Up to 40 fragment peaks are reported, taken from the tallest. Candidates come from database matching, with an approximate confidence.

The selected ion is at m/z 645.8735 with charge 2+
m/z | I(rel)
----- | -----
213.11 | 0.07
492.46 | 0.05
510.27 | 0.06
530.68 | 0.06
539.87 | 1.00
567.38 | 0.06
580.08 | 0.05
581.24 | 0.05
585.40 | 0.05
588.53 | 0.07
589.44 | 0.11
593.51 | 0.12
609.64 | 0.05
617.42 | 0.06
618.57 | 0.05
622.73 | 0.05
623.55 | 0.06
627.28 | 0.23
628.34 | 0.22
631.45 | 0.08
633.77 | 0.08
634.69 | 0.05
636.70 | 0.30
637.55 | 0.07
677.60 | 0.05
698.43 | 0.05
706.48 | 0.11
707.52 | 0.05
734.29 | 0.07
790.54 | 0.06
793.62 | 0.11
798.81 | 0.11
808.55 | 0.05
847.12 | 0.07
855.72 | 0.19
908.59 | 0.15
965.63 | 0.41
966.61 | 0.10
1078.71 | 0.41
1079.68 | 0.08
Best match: LVIGN[Deamidated]SITGFLR
Confidence: firm, 98%
Mods: deamidation on N5 | Bond coverage: 8 of 11 | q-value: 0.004 | Precursor neutral mass: 1289.732 Da | Order not fixed by the main ion series: G9-R12
Explained peaks: 492.46: y(4), 539.87: y(10)²⁺, 567.38: b(6)-H2O, 585.40: b(6), 589.44: y(11)²⁺, 593.51: y(5), 636.70: parent-H2O²⁺, 698.43: b(7), 706.48: y(6), 707.52: y(6) isotope, 793.62: y(7), 908.59: y(8), 965.63: y(9), 966.61: y(9) isotope, 1078.71: y(10), 1079.68: y(10) isotope

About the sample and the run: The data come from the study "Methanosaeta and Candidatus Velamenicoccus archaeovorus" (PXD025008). Sample details: run type: fraction series; organism: Methanosaeta and Candidatus Velamenicoccus archaeovorus (enrichment culture); material: cells; medium: methanogenic medium with limonene as carbon source; fraction: gel slice 10. Proteins were subjected to digestion with trypsin. Acquired on LTQ Orbitrap Velos with CID. MS2 resolution: low (0.5 m/z tolerance).